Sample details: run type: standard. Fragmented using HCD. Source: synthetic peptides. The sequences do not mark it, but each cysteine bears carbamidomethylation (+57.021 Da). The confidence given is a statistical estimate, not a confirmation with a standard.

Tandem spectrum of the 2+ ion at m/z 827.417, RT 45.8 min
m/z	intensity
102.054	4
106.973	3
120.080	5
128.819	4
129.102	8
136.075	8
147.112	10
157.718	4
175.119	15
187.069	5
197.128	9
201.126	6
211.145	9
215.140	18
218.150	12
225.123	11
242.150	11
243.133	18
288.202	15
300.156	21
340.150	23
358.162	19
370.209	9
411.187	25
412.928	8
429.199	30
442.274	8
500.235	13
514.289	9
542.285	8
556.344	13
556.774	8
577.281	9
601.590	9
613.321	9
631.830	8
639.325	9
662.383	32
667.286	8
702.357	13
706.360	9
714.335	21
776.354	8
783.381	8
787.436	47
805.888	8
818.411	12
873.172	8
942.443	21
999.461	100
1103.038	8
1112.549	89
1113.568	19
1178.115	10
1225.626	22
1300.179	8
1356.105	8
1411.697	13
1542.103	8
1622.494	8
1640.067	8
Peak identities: y1 (175.119), y2 (288.202), y4 (577.281), y5 (714.335), y7 (942.443), y8 (999.461), y8^2 (500.235), y9 (1112.549), y9^2 (556.774), y10 (1225.626), y10^2 (613.321), y12 (1411.697), y12^2 (706.360), b2 (243.133), b3 (358.162), b4 (429.199), b5 (542.285), b2-H2O (225.123), b3-H2O (340.150), b4-H2O (411.187), a1 (102.054), a2 (215.140), a5 (514.289), parent-H2O^2 (818.411), int LDA (300.156)
Candidate: ELDALLGDLHCEIR - near certain
PTMs: only the fixed ones | Molecular formula: C70H116N20O24S | Monoisotopic mass: 1652.8192 Da | Intensity explained: 60% | Backbone bonds with an ion: 10 of 13 | Residues the ladder does not order: E1-L2, D8-L9, C11-E12